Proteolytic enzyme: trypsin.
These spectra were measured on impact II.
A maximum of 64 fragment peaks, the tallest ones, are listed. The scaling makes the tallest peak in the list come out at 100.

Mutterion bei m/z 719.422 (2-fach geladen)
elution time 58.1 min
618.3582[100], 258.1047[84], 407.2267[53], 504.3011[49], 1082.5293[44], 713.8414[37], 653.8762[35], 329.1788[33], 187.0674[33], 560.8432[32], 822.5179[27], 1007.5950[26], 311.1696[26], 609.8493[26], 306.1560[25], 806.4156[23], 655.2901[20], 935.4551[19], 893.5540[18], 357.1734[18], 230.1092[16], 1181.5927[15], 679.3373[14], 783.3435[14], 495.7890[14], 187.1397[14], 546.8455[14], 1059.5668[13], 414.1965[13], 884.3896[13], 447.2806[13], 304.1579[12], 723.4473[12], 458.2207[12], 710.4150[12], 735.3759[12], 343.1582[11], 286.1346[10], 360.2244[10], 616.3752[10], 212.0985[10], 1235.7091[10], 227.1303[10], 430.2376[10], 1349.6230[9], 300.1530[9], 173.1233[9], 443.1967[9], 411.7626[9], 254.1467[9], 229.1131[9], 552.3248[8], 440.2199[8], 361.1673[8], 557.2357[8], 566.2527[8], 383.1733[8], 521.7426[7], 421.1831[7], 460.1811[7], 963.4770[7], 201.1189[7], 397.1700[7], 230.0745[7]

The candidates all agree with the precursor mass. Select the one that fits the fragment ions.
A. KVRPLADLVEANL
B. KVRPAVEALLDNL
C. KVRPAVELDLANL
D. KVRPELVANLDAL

Candidate D.

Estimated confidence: near certain
Peaks accounted for: 300.1530 (y3-H2O) | 343.1582 (internal NLD) | 411.7626 (b7^2) | 414.1965 (internal ANLD) | 447.2806 (b8^2) | 495.7890 (b9-NH3^2) | 504.3011 (b9^2) | 552.3248 (b10-NH3^2) | 560.8432 (b10^2) | 609.8493 (b11-NH3^2) | 618.3582 (b11^2) | 653.8762 (b12^2) | 710.4150 (parent-H2O^2) | 723.4473 (b6) | 822.5179 (b7) | 893.5540 (b8) | 1007.5950 (b9) | 1235.7091 (b11)